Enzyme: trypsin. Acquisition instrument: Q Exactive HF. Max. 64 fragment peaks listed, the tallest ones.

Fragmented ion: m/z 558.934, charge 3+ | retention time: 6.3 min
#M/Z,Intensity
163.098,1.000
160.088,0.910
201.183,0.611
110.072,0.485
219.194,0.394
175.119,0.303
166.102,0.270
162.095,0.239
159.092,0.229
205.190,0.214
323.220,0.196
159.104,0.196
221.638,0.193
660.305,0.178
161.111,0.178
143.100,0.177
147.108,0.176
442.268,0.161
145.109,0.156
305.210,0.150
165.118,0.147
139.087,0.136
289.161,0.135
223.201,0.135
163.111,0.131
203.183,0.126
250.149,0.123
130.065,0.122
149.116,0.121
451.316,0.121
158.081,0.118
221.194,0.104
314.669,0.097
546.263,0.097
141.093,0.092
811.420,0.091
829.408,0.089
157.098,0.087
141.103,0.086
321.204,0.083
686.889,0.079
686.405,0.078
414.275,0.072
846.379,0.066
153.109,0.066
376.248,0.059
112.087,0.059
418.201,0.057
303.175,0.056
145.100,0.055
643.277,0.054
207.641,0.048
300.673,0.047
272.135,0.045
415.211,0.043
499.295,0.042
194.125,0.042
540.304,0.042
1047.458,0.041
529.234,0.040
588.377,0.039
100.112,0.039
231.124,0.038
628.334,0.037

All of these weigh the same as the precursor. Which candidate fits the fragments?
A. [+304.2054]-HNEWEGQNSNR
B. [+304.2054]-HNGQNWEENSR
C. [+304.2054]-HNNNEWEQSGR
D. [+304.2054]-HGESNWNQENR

Final answer: D, [+304.2054]-HGESNWNQENR.

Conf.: confident, 99%
Ion assignments:
110.072,immonium H
112.087,immonium R-17
159.092,immonium W
175.119,y1
221.638,b1^2
250.149,b2^2
272.135,y2-17
289.161,y2
305.210,whole tag
314.669,b3^2
414.275,a1
415.211,b5^2
418.201,y3
442.268,b1
499.295,b2
529.234,y4-17
546.263,y4
628.334,b3
643.277,y5-17
660.305,y5
829.408,b5
846.379,y6
1047.458,y8